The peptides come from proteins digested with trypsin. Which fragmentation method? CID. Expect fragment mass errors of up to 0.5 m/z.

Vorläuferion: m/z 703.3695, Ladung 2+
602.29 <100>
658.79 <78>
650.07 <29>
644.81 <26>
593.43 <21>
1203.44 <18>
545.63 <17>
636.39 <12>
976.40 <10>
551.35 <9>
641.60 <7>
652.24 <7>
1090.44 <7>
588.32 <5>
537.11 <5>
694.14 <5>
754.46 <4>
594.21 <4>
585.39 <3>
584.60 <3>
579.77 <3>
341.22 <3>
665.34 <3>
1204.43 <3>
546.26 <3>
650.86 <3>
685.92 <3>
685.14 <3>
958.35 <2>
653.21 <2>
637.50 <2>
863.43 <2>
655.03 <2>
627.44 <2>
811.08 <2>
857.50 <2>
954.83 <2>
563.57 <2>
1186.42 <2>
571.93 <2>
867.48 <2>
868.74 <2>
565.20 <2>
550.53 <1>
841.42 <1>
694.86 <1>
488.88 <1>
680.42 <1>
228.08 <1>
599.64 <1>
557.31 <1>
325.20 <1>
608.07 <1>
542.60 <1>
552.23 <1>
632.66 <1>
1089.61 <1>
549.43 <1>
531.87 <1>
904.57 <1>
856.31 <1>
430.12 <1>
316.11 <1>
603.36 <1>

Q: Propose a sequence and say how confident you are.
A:
1. TGYKDSPNLNLIA | confident, 99%

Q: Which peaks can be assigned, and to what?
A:
537.11	a(5)
545.63	b(10)++
593.43	b(11)-H2O++
602.29	b(11)++
652.24	b(6)
653.21	b(6) isotope
658.79	b(12)++
754.46	y(7)
863.43	b(8)
958.35	b(9)-H2O
976.40	b(9)
1090.44	b(10)
1203.44	b(11)
1204.43	b(11) isotope

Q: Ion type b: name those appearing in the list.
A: b6, b8, b9, b10, b11 and b12.